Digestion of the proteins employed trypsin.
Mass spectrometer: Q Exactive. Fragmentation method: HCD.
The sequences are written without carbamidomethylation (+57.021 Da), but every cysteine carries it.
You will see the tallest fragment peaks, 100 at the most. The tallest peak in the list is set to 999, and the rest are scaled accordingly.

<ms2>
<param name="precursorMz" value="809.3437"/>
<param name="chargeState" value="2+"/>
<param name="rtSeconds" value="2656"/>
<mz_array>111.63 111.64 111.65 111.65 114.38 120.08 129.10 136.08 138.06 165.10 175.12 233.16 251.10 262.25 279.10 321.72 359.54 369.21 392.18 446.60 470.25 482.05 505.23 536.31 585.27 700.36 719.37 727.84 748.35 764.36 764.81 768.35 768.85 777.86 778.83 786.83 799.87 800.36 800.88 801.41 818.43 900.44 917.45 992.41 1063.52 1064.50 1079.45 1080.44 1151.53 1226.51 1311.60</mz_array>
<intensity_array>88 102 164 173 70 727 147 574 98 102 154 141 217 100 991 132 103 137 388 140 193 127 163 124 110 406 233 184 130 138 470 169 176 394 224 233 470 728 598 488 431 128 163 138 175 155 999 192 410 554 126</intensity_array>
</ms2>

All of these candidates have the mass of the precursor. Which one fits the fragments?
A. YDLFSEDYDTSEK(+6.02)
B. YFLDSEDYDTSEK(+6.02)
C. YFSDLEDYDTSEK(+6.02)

A (YDLFSEDYDTSEK(+6.02)). b and y ions matched in the spectrum: 9 for A, 6 for B and 5 for C.

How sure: almost certain
Fragment assignments: y3 369.21 | y4 470.25 | y5 585.27 | y6 748.35 | y8 992.41 | y9 1079.45 | y10 1226.51 | b2 279.10 | b3 392.18 | a2 251.10 | immonium F 120.08 | immonium Y 136.08